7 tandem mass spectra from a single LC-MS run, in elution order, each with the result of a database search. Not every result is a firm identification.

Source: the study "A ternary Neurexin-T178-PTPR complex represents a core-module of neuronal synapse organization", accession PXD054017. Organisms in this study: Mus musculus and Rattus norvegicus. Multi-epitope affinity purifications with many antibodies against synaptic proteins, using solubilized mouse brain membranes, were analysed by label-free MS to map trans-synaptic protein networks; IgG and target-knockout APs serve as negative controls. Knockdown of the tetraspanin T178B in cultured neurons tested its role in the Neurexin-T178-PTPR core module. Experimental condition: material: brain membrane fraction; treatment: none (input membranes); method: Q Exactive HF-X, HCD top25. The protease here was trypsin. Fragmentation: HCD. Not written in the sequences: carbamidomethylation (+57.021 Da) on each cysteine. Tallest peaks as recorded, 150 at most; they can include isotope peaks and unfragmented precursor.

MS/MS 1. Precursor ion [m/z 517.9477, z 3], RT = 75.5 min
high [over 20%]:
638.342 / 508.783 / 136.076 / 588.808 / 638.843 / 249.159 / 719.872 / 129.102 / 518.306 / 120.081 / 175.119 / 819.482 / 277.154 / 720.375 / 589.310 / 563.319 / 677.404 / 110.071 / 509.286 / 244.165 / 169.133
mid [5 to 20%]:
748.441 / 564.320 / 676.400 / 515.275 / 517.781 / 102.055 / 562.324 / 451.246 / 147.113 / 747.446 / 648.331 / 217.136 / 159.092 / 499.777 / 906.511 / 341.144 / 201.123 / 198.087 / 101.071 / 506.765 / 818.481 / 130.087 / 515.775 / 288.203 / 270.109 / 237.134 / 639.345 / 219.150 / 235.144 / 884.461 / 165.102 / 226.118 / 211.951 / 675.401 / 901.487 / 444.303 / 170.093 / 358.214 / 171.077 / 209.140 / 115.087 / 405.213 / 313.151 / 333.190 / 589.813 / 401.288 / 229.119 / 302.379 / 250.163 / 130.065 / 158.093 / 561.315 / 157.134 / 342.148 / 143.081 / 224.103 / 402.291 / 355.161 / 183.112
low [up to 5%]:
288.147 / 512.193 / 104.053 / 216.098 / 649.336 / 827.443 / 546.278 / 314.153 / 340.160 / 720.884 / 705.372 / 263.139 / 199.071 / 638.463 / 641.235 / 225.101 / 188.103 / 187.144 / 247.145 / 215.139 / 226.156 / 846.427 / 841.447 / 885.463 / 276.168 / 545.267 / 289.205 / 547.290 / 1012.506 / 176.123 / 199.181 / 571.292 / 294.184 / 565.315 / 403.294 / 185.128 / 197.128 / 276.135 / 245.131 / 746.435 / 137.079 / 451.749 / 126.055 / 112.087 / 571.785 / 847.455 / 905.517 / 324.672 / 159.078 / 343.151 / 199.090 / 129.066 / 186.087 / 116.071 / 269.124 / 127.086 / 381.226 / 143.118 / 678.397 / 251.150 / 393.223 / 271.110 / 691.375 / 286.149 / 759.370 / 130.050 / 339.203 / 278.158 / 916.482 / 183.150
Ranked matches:
#1 IYVFQGEAAEIRR 95%
Fragment assignments:
imm Q	101.071
imm E	102.055
imm R-NH3	112.087
int. AA-CO	115.087
imm F	120.081
imm Y	136.076
imm Y isotope	137.079
int. AA	143.081
y1-NH3	158.093
y1	175.119
y1 isotope	176.123
int. QG	186.087
int. VF-CO	219.150
int. YV-CO	235.144
int. VF	247.145
a2	249.159
a2 isotope	250.163
int. YV	263.139
int. FQ	276.135
b2	277.154
b2 isotope	278.158
y6++	358.214
y3	444.303
y8++	451.246
y8++ isotope	451.749
y9-NH3++	506.765
y9++	515.275
y9++ isotope	515.775
y10++	588.808
y10++ isotope	589.310
y10++ 2nd isotope	589.813
y11++	638.342
y11++ isotope	638.843
y11++ 2nd isotope	639.345
y12++	719.872
y12++ isotope	720.375
y12++ 2nd isotope	720.884
y7-NH3	827.443
y8-NH3	884.461
y8-NH3 isotope	885.463
y8	901.487

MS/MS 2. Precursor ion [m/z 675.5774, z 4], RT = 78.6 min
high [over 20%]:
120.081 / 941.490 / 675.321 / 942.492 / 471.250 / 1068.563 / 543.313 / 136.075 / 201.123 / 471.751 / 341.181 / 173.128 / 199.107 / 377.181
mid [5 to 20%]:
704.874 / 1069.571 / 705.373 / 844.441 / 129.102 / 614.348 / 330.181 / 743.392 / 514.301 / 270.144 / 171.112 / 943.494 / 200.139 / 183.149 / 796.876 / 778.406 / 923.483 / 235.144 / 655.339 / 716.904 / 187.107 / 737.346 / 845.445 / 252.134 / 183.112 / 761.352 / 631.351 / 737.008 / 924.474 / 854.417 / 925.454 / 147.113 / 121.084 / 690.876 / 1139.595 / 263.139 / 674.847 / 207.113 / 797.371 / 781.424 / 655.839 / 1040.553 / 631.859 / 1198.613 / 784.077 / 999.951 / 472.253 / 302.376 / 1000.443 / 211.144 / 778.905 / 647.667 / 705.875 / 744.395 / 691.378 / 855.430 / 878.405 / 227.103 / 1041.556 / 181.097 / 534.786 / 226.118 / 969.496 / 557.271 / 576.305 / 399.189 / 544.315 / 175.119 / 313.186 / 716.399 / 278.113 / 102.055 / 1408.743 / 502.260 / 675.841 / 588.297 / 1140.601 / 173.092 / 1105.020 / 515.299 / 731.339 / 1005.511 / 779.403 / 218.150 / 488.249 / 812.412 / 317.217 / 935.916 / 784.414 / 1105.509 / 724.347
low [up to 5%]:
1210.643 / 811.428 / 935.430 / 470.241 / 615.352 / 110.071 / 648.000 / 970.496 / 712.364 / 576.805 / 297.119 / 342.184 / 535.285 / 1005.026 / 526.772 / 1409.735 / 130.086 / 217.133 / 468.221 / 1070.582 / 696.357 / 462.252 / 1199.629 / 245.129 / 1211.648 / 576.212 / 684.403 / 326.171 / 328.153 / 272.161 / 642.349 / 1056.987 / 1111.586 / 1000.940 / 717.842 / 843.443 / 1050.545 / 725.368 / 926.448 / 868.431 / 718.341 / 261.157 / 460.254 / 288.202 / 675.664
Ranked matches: unknown
Several fragments fit a peptide of similar m/z: VYNIPLENYASGSDHLGSHERPDK (4+, m/z 675.33): y1 147.113, b2 263.139, b3 377.181, y4 515.299, y7 868.431, y8 925.454, b8 943.494

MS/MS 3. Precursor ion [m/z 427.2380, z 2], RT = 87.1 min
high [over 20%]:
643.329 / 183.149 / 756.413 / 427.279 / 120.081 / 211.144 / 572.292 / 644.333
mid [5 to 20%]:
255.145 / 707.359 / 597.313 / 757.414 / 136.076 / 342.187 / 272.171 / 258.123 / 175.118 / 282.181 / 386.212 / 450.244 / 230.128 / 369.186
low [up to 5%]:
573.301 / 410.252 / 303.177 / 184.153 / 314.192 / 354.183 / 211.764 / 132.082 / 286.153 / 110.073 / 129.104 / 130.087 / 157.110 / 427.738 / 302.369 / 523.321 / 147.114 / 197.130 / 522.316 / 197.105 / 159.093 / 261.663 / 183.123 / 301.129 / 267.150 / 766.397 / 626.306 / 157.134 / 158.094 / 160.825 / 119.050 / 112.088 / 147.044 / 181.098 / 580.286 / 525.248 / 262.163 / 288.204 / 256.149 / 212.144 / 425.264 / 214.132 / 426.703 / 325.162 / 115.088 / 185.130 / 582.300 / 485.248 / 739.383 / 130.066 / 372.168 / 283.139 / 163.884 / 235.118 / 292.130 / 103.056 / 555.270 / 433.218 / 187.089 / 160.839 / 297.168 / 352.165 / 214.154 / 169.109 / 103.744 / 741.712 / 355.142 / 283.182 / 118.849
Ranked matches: not identified

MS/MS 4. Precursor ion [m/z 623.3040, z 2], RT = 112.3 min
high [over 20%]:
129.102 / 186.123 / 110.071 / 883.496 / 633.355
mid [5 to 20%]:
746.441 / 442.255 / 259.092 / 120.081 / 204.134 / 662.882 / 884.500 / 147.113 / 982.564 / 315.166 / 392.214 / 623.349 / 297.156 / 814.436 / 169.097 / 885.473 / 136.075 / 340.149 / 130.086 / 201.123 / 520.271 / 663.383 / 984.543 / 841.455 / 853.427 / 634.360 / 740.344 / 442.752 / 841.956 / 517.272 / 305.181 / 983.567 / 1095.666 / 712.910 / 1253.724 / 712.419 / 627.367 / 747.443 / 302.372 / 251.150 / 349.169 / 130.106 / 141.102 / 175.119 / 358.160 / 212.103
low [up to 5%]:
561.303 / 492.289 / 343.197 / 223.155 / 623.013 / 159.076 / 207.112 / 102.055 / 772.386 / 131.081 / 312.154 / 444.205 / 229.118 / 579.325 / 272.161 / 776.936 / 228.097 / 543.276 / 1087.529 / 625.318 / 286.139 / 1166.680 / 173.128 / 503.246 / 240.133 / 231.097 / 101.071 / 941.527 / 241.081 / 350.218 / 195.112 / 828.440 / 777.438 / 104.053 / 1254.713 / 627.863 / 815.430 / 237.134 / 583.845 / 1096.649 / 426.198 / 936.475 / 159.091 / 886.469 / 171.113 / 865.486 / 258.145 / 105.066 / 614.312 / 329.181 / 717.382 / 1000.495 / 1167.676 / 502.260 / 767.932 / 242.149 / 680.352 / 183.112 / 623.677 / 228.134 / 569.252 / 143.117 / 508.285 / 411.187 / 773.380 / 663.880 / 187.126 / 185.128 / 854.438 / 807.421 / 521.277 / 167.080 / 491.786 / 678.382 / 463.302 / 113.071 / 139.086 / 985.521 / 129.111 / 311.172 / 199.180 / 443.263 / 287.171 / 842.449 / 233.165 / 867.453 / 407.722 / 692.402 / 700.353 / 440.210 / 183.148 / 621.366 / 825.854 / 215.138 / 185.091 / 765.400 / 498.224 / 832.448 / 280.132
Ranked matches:
#1 GTSFLDYLSDK 90%
Fragment assignments:
imm F	120.081
y1-H2O	129.102
y1-NH3	130.086
y1-H2O isotope	130.106
a2	131.081
imm Y	136.075
y1	147.113
b2	159.076
b3-H2O	228.097
y3	349.169
y5	625.318
y6	740.344
y7	853.427
y7 isotope	854.438
y8	1000.495
y9	1087.529
Probable second peptide in the scan: GKEEVASALVHILQSTGK (3+, m/z 623.02): b2 186.123, y2 204.134, y3 305.181, b3 315.166, y4 392.214, b4 444.205, y5 520.271, b5 543.276, b6 614.312, y6 633.355, y7 746.441, b8 772.386, y8 883.496, b9 885.473, y9 982.564, b10 984.543, y11 1166.680, y12 1253.724

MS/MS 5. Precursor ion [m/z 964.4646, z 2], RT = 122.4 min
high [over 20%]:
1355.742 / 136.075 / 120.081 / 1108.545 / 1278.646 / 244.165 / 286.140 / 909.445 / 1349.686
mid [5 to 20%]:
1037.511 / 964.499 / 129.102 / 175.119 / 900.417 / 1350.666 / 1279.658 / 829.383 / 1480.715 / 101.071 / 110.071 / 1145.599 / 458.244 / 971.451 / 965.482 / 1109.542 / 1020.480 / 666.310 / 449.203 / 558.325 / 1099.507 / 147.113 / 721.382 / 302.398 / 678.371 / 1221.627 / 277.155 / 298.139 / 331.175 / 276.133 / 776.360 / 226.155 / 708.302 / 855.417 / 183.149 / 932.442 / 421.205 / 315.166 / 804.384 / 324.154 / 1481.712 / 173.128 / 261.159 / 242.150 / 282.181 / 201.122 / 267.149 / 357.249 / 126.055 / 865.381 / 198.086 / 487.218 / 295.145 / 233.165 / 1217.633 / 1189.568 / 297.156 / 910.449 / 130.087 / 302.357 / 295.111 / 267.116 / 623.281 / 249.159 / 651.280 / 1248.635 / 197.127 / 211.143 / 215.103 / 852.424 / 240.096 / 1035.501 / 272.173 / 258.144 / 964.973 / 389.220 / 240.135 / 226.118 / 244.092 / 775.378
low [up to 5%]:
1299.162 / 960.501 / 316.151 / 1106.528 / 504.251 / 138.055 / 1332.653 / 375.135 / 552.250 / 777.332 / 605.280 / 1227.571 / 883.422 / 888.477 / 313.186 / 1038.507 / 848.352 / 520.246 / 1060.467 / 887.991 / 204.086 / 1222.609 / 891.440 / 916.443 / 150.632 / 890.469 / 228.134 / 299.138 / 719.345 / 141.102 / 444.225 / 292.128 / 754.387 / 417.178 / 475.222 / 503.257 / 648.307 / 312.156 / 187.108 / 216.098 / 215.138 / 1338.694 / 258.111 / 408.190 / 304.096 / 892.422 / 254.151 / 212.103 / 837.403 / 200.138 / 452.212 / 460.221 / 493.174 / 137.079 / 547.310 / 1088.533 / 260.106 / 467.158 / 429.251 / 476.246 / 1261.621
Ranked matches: no reliable match

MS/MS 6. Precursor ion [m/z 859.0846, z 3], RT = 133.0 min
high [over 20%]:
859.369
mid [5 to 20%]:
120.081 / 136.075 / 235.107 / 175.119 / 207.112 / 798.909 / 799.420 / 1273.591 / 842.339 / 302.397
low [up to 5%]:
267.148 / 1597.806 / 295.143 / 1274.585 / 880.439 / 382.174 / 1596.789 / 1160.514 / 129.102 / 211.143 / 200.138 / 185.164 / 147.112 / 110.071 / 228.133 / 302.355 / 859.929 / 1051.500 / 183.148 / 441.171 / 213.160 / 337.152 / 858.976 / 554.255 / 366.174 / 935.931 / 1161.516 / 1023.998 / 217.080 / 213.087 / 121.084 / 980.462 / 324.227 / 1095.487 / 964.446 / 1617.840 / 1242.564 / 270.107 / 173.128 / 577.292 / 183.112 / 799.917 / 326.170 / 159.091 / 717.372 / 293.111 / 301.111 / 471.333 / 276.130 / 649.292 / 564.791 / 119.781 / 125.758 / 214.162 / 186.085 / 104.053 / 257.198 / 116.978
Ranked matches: no reliable match

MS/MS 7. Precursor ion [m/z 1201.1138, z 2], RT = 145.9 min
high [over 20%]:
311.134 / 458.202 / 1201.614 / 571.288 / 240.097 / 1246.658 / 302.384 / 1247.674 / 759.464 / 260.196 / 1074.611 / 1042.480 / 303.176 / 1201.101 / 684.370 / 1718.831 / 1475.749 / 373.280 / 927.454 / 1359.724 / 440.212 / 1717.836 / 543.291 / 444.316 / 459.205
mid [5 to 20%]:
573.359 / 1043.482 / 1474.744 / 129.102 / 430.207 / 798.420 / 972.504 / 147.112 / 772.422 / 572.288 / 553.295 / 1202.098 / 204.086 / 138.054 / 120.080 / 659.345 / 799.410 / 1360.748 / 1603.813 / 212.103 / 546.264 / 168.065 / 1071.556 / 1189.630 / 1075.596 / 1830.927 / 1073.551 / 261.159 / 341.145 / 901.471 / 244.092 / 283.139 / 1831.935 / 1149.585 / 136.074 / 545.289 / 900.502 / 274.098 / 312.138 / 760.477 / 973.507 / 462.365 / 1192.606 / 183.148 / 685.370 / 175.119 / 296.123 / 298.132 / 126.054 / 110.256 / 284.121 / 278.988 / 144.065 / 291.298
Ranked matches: none found